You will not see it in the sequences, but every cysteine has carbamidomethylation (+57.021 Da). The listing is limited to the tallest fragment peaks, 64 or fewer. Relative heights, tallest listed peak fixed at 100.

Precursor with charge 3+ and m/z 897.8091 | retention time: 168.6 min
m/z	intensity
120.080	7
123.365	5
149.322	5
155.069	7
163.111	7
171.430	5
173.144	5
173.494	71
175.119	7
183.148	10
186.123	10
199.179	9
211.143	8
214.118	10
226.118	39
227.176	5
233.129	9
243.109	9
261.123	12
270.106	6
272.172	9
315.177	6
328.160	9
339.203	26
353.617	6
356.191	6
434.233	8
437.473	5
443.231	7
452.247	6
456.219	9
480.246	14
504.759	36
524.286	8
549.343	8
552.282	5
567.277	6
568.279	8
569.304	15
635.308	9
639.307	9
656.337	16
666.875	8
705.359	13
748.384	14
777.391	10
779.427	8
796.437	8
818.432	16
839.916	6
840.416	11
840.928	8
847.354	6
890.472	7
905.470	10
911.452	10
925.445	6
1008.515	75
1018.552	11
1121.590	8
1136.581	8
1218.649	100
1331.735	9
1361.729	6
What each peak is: 175.119: y1, 183.148: internal-PL-CO, 186.123: a2, 211.143: internal-PL, 214.118: b2, 226.118: internal-PQ, 233.129: internal-PY-CO, 243.109: internal-NQ, 261.123: internal-PY, 270.106: internal-PDG, 328.160: b3, 339.203: internal-LPQ, 356.191: internal-NQL, 434.233: y4, 456.219: b4, 480.246: internal-PDGPL, 504.759: y9 2+, 549.343: internal-PLPQL, 552.282: b5-NH3, 569.304: b5, 635.308: y6, 639.307: b6-NH3, 656.337: b6, 748.384: y7, 911.452: y8, 925.445: b9, 1008.515: y9, 1018.552: y19 2+, 1121.590: y10, 1218.649: y11, 1331.735: y12
Proposed sequence: NVNQLSPDGPLPQLPLPYINSSATR (confidence 99%)
Calculated monoisotopic mass: 2690.4028 Da | Mass error: +1.0 ppm | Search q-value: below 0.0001 | From protein: Trafficking protein particle complex 8 (Trappc8, A0A286YCX6) | Taxon: Mus musculus | Neutral mass: 2690.405 Da | Residues whose order the peaks leave open: N1-V2, P7-G9, P10-Q13, N20-S21, S22-T24

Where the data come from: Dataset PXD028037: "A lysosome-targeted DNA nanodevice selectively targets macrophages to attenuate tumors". Source organism: Mus musculus. Cleavage enzyme: trypsin. Instrument used: Orbitrap Fusion Lumos. Fragmentation used: HCD.